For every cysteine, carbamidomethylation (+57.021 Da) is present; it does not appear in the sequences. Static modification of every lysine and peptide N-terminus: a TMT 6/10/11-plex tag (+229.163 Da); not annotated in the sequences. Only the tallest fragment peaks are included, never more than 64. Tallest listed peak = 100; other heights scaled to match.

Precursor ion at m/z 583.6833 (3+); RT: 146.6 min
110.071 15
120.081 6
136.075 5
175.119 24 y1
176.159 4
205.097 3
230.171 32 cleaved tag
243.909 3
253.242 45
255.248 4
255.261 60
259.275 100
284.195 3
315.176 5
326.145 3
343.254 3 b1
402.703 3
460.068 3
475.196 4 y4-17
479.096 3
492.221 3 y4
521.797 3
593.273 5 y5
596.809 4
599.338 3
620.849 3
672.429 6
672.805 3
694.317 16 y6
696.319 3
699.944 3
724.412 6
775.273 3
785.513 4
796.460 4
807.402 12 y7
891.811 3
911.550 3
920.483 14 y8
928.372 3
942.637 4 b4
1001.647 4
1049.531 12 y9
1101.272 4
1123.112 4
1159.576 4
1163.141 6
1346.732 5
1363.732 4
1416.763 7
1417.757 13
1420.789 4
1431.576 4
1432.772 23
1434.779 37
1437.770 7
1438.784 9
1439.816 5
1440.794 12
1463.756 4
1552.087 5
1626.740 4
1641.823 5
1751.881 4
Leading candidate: LKELLTTMGER
Posterior probability: 99%
Elemental formula: C71[13C]8H139N17[15N]2O22S; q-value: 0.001; From protein: Myosin regulatory light chain 12 (MGAL_10B019163, A0A8B6GSF4); Position in protein: 143-153; Measured neutral mass: 1748.028 Da; Order not fixed by the main ion series: M8-E10

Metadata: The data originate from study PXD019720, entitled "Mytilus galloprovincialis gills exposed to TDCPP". Sample organism: Mytilus galloprovincialis. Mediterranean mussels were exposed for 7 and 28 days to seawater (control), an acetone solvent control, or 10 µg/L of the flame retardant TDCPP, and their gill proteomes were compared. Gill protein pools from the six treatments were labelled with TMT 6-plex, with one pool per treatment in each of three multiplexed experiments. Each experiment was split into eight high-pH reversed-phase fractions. The sample: run type: fraction series; material: gills; mixed conditions: control, solvent control (acetone) and TDCPP 10 µg/L at 7 and 28 days; extract: high pH reversed-phase peptide fraction; fraction: fraction 7. Digested with trypsin. Recorded on LTQ Orbitrap Elite.